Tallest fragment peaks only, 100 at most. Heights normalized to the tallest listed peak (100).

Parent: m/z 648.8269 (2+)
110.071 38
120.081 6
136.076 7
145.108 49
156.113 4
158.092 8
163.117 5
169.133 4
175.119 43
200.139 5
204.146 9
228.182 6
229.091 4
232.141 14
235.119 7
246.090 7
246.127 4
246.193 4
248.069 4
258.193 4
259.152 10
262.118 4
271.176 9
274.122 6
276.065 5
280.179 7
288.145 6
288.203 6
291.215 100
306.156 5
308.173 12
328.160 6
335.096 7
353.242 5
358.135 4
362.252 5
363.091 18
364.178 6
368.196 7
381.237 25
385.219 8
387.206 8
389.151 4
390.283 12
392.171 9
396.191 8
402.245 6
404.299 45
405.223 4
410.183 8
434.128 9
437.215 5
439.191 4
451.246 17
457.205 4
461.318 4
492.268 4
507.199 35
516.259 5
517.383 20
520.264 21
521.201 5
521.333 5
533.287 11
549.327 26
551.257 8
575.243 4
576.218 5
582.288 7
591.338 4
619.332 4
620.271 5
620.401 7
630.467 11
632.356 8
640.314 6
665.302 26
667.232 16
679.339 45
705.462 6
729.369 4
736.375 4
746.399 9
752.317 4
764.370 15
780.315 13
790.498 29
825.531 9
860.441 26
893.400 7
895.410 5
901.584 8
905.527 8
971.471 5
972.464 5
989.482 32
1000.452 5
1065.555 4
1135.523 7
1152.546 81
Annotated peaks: y1 (175.119), y2 (288.203), y3 (402.245), y4 (533.287), y5 (632.356), y6 (746.399), y7 (860.441), y8 (989.482), b1 (308.173), b2 (437.215), b3 (551.257), b4 (665.302), b5 (764.370), b6 (895.410), y1-NH3 (158.092), y2-NH3 (271.176), y3-NH3 (385.219), y4-NH3 (516.259), y6-NH3 (729.369), y8-H2O (971.471), y8-NH3 (972.464), a1 (280.179), a5 (736.375), precursor-NH3²⁺ (640.314), internal-NNV (328.160), internal-ENN (358.135), internal-ENNV (457.205), imm. Y (136.076), whole tag (145.108)
Candidates, best first: {"[iTRAQ4plex]-YENNVMNIR": "99%"}
Molecular formula: C52[13C]3H89N16[15N]O17S
Explained intensity: 28%
Backbone bonds with an ion: 8 of 8
Precursor neutral mass: 1295.639 Da

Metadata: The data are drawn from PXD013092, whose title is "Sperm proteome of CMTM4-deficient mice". Species sampled: Mus musculus. Sample conditions: material: sperm; itraq mix: Cmtm4 knockout and wild type. Digestion enzyme: trypsin. The experiment used Q Exactive as its mass spectrometer.